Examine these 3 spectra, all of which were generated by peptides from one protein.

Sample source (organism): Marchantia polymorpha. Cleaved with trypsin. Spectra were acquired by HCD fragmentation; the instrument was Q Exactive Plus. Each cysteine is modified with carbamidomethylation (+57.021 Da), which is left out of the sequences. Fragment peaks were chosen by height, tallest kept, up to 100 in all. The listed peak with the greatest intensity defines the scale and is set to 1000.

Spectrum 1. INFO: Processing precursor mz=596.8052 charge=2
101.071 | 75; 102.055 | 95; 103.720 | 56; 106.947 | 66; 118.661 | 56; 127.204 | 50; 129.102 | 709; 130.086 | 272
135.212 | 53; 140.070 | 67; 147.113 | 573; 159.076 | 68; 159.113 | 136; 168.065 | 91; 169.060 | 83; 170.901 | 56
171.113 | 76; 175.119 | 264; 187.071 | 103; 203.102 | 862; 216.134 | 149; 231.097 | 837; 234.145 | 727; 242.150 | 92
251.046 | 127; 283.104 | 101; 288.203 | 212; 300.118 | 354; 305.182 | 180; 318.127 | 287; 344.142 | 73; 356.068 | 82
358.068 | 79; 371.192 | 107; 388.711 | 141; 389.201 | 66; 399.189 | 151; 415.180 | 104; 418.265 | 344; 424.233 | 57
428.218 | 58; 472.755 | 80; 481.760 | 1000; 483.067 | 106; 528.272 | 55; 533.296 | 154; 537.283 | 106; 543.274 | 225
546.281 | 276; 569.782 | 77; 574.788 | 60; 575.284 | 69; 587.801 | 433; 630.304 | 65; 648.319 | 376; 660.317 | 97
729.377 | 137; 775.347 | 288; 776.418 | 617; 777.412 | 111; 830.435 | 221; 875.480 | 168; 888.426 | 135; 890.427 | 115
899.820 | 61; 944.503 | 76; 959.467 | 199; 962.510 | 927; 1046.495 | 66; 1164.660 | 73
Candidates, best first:
- TESVKDDLASK, 0.99
Fragment ions:
m/z 102.055: imm(E)
m/z 129.102: y1-H2O
m/z 130.086: y1-NH3
m/z 147.113: y1
m/z 159.076: AS internal
m/z 203.102: a2
m/z 216.134: y2-H2O
m/z 231.097: b2
m/z 234.145: y2
m/z 300.118: b3-H2O
m/z 305.182: y3
m/z 318.127: b3
m/z 344.142: DDL internal
m/z 388.711: y7^2
m/z 399.189: b4-H2O
m/z 415.180: DDLA internal
m/z 418.265: y4
m/z 472.755: y9-H2O^2
m/z 481.760: y9^2
m/z 528.272: b5-NH3
m/z 533.296: y5
m/z 537.283: y10-H2O^2
m/z 546.281: y10^2
m/z 587.801: parent-H2O^2
m/z 630.304: y6-H2O
m/z 648.319: y6
m/z 660.317: b6
m/z 775.347: b7
m/z 776.418: y7
m/z 875.480: y8
m/z 888.426: b8
m/z 944.503: y9-H2O
m/z 959.467: b9
m/z 962.510: y9
m/z 1046.495: b10

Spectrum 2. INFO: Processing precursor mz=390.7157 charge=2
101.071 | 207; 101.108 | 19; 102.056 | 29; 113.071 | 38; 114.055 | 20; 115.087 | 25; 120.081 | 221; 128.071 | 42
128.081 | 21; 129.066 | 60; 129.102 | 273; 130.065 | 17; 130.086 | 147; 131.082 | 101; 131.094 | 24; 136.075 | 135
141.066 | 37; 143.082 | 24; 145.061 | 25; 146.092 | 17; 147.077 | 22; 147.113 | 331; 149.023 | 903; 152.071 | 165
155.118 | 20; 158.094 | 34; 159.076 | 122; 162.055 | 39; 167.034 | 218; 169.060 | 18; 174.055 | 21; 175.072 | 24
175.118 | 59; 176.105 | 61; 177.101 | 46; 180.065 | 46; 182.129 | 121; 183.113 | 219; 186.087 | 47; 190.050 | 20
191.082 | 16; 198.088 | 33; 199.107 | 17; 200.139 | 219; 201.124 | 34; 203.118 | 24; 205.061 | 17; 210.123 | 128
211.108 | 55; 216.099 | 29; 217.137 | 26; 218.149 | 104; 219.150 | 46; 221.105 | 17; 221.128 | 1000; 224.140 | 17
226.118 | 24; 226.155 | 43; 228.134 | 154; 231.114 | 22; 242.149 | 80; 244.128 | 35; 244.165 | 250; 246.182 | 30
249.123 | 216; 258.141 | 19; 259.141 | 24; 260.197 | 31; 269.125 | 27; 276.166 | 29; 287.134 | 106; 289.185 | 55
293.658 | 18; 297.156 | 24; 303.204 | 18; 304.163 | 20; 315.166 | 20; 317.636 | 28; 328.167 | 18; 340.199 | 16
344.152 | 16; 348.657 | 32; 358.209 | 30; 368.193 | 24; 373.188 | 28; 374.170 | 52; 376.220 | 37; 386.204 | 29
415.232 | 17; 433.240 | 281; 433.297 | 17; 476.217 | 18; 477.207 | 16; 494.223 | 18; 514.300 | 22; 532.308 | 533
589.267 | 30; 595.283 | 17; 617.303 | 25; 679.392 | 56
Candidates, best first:
- TFVGSAAK, 0.99
Fragment ions:
m/z 101.108: imm(K)
m/z 120.081: imm(F)
m/z 129.102: y1-H2O
m/z 130.086: y1-NH3
m/z 147.113: y1
m/z 198.088: GSA-H2O internal
m/z 200.139: y2-H2O
m/z 201.124: y2-NH3
m/z 216.099: GSA internal
m/z 218.149: y2
m/z 221.128: a2
m/z 226.118: VGS-H2O internal
m/z 231.114: b2-H2O
m/z 244.128: VGS internal
m/z 249.123: b2
m/z 287.134: GSAA internal
m/z 289.185: y3
m/z 304.163: FVG internal
m/z 315.166: VGSA internal
m/z 358.209: y4-H2O
m/z 376.220: y4
m/z 415.232: y5-H2O
m/z 433.240: y5
m/z 514.300: y6-H2O
m/z 532.308: y6

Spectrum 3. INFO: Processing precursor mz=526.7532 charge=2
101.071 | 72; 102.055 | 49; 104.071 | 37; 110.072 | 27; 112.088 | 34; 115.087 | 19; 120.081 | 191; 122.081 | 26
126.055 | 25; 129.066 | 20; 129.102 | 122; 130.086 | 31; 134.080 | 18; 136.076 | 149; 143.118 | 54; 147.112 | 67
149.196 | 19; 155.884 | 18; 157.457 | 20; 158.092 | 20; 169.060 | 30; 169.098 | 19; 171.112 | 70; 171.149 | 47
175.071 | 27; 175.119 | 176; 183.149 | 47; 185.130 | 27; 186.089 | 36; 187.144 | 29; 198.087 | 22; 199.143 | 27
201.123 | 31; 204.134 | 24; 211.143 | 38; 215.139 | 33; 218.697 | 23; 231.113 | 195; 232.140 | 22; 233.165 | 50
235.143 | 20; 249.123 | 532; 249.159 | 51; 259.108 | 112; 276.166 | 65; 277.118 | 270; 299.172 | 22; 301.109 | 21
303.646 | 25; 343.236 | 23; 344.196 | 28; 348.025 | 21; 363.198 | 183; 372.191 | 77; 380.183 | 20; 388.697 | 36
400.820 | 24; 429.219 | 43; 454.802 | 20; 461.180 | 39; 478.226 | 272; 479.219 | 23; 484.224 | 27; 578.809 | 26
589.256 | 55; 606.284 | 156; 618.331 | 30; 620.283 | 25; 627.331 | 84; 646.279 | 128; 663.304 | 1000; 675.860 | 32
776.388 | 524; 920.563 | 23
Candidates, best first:
- EFLGQDSTR, 0.99
Fragment ions:
m/z 101.071: imm(Q)
m/z 102.055: a1
m/z 112.088: imm(R-NH3)
m/z 120.081: imm(F)
m/z 143.118: LG-CO internal
m/z 158.092: y1-NH3
m/z 171.112: LG internal
m/z 175.119: y1
m/z 186.089: GQ internal
m/z 249.123: a2
m/z 259.108: b2-H2O
m/z 276.166: y2
m/z 277.118: b2
m/z 299.172: LGQ internal
m/z 303.646: y5^2
m/z 363.198: y3
m/z 372.191: b3-H2O
m/z 380.183: y7-NH3^2
m/z 388.697: y7^2
m/z 478.226: y4
m/z 589.256: y5-NH3
m/z 606.284: y5
m/z 646.279: y6-NH3
m/z 663.304: y6
m/z 776.388: y7

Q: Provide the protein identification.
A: Uncharacterized protein (AXG93_684s1410, A0A176W8C0).

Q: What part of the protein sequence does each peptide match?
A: EFLGQDSTR (216-224), TESVKDDLASK (293-303), TFVGSAAK (520-527).

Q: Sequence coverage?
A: 5% of the protein: 28 of 581 residues.